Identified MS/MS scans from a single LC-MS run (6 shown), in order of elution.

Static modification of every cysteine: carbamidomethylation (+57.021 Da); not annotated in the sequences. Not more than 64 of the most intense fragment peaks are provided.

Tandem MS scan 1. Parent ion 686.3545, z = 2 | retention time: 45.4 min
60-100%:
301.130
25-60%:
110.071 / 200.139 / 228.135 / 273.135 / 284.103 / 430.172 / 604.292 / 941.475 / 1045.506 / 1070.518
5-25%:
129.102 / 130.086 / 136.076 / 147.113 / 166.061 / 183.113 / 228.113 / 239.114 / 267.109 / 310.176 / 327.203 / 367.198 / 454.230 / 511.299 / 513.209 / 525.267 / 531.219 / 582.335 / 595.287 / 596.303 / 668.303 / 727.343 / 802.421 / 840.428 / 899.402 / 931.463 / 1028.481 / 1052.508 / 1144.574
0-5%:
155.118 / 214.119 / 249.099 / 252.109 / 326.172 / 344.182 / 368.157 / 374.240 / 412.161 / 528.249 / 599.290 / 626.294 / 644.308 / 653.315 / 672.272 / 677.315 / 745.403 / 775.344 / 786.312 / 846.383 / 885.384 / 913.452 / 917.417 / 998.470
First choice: NLVNEGYAHNIK
Estimated probability: 99%
Precursor mass error: +0.1 ppm; Bonds covered: 9 of 11; Protein match: DNA-directed RNA polymerase subunit beta' (rpoC, A0A857DFG1); Taxon: Dehalobacter restrictus; Observed mass: 1370.694 Da
Fragment annotation:
Imm-H: 110.071
y1-H2O: 129.102
y1-NH3: 130.086
Imm-Y: 136.076
y1: 147.113
a2: 200.139
b2: 228.135
b3-NH3: 310.176
b3: 327.203
y3: 374.240
y4: 511.299
y5: 582.335
b11-H2O 2+: 604.292
y6: 745.403
y7: 802.421
y8-H2O: 913.452
y8: 931.463
b9: 998.470
y9-NH3: 1028.481
y9: 1045.506
y10: 1144.574
Probably mixed in: YHETIMAASGYK/2 at m/z 685.82, with b2 301.130, y3 367.198, b3 430.172, y4 454.230, y5 525.267, b4 531.219, y6 596.303, b5 644.308, y7 727.343, b6 775.344, y8 840.428, b7 846.383, b8 917.417, y9 941.475, y10 1070.518

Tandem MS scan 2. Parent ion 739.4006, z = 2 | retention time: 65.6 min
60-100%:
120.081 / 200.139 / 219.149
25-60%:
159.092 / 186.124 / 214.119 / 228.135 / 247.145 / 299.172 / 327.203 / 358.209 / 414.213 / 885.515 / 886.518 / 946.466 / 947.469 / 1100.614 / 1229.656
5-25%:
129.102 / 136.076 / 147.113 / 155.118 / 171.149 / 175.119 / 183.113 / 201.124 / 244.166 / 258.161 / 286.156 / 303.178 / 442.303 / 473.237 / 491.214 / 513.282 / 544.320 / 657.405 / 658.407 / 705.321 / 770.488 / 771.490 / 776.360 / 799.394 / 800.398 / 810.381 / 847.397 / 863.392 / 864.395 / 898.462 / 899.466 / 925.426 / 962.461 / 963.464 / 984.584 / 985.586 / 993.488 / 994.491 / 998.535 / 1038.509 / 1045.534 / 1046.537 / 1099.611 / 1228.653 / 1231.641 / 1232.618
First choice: NVLLLSAVEDNYK
Estimated probability: 90%
Precursor mass error: +2.9 ppm; Bonds covered: 5 of 12; Protein match: Acetyl-CoA decarbonylase/synthase complex subunit delta (GQ588_00925, A0A857DGD6); Taxon: Dehalobacter restrictus; Observed mass: 1476.787 Da
Fragment annotation:
y1-H2O: 129.102
Imm-Y: 136.076
y1: 147.113
a2: 186.124
b2: 214.119
b3: 327.203
y8: 925.426
y9: 1038.509
Probably mixed in: FVEDVDIIQIGAR/2 at m/z 737.90, with y1 175.119, b2 247.145, y3 303.178, b4 491.214, y5 544.320, y6 657.405, y7 770.488, y8 885.515, y9 984.584, y10 1099.611, y11 1228.653

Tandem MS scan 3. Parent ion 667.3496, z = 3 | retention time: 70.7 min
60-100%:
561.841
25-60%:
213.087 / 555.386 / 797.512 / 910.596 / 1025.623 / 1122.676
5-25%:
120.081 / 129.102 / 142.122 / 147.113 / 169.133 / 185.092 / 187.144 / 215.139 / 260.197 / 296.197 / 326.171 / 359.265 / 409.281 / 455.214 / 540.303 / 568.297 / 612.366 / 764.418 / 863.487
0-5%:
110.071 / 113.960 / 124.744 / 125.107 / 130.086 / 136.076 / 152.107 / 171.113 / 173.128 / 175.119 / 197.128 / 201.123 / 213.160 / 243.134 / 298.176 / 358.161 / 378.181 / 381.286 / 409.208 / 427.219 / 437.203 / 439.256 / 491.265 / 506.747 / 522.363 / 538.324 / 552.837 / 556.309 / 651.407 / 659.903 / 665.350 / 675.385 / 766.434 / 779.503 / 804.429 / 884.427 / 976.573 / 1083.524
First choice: SM[+15.9949]TGHLLGAAGAIEAIICAK
Estimated probability: 90%
Precursor mass error: +1.9 ppm; Bonds covered: 8 of 19; Protein match: 3-oxoacyl-[acyl-carrier-protein] synthase 2 (fabF, A0A857DKU7); Taxon: Dehalobacter restrictus; Observed mass: 1999.027 Da
Fragment annotation:
Imm-H: 110.071
y1-H2O: 129.102
y1-NH3: 130.086
y1: 147.113
y2-NH3: 201.123
y3: 378.181
y4: 491.265
b11 2+: 506.747
y6: 675.385
y7: 804.429
b9: 884.427
b12: 1083.524

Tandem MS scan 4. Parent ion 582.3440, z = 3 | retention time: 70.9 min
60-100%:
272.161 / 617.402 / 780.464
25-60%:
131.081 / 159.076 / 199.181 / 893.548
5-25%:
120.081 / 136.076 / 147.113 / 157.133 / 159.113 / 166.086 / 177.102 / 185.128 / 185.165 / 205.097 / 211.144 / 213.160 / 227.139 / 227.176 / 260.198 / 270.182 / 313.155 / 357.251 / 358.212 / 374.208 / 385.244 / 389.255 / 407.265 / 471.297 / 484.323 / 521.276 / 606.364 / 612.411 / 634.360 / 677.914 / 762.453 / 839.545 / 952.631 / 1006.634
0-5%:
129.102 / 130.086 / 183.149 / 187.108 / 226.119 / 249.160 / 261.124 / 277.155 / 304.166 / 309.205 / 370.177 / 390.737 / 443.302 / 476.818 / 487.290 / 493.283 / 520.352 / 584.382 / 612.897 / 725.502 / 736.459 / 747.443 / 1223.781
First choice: VSGFMGTLLNIKPVIR
Estimated probability: 90%
Precursor mass error: +1.8 ppm; Bonds covered: 7 of 15; Protein match: DegV family EDD domain-containing protein (GQ588_13655, A0A857DLK3); Taxon: Dehalobacter restrictus; Observed mass: 1744.010 Da
Fragment annotation:
Imm-F: 120.081
a2: 159.113
b2: 187.108
b3-H2O: 226.119
y8 2+: 476.818
y4: 484.323
y12 2+: 677.914
y6: 725.502
y7: 839.545
y8: 952.631
y11: 1223.781
Probably mixed in: SALIYPIFIK/2 at m/z 582.86, with y1 147.113, b2 159.076, y2 260.198, b3 272.161, b4 385.244, y3 407.265, y4 520.352, y5 617.402, y6 780.464, y7 893.548, y8 1006.634

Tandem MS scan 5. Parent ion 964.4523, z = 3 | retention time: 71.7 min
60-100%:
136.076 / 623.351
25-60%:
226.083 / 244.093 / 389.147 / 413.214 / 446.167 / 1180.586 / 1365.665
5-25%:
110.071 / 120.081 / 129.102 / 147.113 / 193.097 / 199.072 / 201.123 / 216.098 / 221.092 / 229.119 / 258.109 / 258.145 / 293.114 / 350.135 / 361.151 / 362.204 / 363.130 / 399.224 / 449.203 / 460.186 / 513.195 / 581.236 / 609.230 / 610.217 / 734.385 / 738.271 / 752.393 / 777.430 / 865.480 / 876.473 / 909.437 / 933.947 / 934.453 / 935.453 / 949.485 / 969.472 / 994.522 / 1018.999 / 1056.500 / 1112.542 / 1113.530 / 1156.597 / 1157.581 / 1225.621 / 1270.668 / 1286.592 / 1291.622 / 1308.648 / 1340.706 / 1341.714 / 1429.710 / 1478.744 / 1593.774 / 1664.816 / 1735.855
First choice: ENYGYEVVAMAADLGQGEELEPLHEK
Estimated probability: 99%
Precursor mass error: +0.7 ppm; Bonds covered: 17 of 25; Protein match: Argininosuccinate synthase (argG, A0A857DFM7); Taxon: Dehalobacter restrictus; Observed mass: 2890.335 Da
Fragment annotation:
Imm-H: 110.071
y1-H2O: 129.102
Imm-Y: 136.076
y1: 147.113
int YG-CO: 193.097
int EV-CO: 201.123
a2: 216.098
int YG: 221.092
b2-H2O: 226.083
int EV: 229.119
b2: 244.093
int AAD: 258.109
y2-H2O: 258.145
int YE: 293.114
int GYE: 350.135
b3-H2O: 389.147
int EVVA: 399.224
y3: 413.214
b4-H2O: 446.167
int GYEV: 449.203
int YGYE: 513.195
b5-H2O: 609.230
b5-NH3: 610.217
y5: 623.351
y6-H2O: 734.385
b6-H2O: 738.271
y6: 752.393
y7: 865.480
y17 2+: 933.947
y17 2+ iso1: 934.453
y18 2+: 969.472
y8: 994.522
y19 2+: 1018.999
y10: 1180.586
y11-NH3: 1291.622
y11: 1308.648
y12: 1365.665
y13: 1478.744
y14: 1593.774
y15: 1664.816
y16: 1735.855

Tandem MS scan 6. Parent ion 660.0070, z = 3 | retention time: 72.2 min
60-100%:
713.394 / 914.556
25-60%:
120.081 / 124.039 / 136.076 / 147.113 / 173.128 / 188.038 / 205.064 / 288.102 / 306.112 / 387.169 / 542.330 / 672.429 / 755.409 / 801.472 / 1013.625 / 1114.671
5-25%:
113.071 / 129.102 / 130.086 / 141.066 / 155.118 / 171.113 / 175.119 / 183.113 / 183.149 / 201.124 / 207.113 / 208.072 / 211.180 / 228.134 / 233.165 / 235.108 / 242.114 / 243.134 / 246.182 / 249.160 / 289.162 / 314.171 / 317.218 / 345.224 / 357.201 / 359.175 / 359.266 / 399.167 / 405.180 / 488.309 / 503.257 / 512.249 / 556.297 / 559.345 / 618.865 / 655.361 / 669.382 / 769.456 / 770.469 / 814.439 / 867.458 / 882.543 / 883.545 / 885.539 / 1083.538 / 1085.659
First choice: GGFTSILAMANTTPIVDNR
Estimated probability: 90%
Precursor mass error: +0.1 ppm; Bonds covered: 5 of 18; Protein match: Dihydroorotase (pyrC, A0A857DKP7); Taxon: Dehalobacter restrictus; Observed mass: 1976.999 Da
Fragment annotation:
Imm-F: 120.081
y1: 175.119
y2: 289.162
y6 2+: 357.201
y4: 503.257
y6: 713.394
y7: 814.439
y10-NH3: 1083.538
Probably mixed in: GM[+15.9949]TVLELAELVK/2 at m/z 659.87, with y1 147.113, b2 205.064, y2 246.182, b3 306.112, y3 359.266, b4 405.180, y4 488.309, y5 559.345, y6 672.429, y7 801.472, y8 914.556, y9 1013.625, y10 1114.671

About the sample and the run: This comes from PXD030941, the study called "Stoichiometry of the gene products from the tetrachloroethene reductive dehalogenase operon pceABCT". Sample source (organism): Dehalobacter restrictus. Digestion was done with trypsin. The mass spectrometer used was Orbitrap Exploris 480, with HCD as the fragmentation method.